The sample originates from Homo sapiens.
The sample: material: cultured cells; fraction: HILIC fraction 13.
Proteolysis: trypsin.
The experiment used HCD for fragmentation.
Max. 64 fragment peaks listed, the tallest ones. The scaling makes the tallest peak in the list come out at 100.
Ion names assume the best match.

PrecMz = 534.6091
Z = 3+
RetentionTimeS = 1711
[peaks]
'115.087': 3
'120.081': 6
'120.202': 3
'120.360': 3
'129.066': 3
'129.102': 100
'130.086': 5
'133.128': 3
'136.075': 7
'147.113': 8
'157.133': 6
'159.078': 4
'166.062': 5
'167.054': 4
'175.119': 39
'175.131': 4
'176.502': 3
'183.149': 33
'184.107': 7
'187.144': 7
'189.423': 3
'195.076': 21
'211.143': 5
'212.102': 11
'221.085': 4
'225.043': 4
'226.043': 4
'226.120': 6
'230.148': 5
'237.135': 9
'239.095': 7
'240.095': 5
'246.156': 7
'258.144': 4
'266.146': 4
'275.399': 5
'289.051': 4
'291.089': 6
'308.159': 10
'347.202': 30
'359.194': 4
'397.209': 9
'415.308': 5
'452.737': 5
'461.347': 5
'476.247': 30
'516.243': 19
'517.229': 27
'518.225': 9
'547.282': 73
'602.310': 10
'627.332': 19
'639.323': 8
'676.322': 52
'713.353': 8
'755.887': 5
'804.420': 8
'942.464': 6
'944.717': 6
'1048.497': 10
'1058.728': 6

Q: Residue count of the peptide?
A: 14 residues.

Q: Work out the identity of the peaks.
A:
y1+ 175.119
int. PL-CO 183.149
a2+ 184.107
b2-NH3+ 195.076
int. PL 211.143
b2+ 212.102
int. TK 230.148
y2+ 246.156
int. KE 258.144
b3-NH3+ 308.159
y3+ 347.202
int. TKE 359.194
y4+ 476.247
y9-NH3++ 516.243
y5+ 547.282
y11++ 639.323
y6+ 676.322
y7+ 804.420
y9+ 1048.497

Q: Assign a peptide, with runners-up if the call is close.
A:
  NPLTKEDKEAETAR (almost certain)